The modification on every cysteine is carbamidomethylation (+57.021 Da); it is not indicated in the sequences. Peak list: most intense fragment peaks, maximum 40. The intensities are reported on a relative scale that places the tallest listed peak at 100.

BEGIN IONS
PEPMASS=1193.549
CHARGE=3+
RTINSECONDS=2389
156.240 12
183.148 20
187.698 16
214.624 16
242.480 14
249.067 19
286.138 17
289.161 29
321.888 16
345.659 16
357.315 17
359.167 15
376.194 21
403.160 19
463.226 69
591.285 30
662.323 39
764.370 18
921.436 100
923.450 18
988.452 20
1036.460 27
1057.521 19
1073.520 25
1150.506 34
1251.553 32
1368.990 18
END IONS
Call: AIGQSNEM[+15.9949]LIVIDGM[+15.9949]PINNGNNTNDGTTAQSSGGR
Match confidence: high, 90%
Cleavages seen: 10 of 34
Residues the ladder does not order: A1-I10, V11-N22, G26-T28, G33-R35
Peak assignments:
| m/z | ion |
|---|---|
| 286.138 | IDG internal |
| 289.161 | y3 |
| 359.167 | y4-NH3 |
| 376.194 | y4 |
| 463.226 | y5 |
| 591.285 | y6 |
| 662.323 | y7 |
| 921.436 | y10 |
| 1036.460 | y11 |
| 1073.520 | b10 |
| 1150.506 | y12 |
| 1251.553 | y13 |

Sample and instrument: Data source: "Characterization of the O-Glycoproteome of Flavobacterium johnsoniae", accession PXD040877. The sample was obtained from Flavobacterium johnsoniae UW101. Sample details: strain: UW101; extract: SDS-PAGE gel bands, trypsin digest. Protein digestion was performed with trypsin. Instrument = Orbitrap Fusion Lumos.